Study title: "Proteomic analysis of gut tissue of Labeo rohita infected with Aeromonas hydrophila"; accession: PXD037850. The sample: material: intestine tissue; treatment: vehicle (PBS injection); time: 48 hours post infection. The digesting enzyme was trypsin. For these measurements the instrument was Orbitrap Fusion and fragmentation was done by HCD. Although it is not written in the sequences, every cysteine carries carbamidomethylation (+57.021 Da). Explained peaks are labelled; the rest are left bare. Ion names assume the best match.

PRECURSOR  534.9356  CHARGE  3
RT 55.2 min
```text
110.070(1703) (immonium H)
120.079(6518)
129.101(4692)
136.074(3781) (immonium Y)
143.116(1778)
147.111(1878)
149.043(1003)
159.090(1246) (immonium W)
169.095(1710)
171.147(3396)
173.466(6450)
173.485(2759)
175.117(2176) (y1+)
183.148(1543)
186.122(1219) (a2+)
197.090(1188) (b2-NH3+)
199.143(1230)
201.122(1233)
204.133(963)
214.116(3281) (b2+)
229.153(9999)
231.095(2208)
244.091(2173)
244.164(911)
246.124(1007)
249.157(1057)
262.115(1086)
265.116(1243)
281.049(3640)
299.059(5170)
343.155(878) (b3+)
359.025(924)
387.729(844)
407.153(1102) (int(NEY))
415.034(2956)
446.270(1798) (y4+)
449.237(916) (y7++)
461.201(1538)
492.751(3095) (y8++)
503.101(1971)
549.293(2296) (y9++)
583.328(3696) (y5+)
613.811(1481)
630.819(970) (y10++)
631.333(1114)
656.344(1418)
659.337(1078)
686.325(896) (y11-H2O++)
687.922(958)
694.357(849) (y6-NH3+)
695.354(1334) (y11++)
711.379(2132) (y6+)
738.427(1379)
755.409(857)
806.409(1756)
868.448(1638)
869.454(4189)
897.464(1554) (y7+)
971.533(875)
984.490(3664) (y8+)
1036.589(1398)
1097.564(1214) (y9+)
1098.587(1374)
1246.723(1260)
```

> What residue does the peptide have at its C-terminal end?
R, arginine.

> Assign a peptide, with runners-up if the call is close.
VNEYLSWQHSAIR, 90%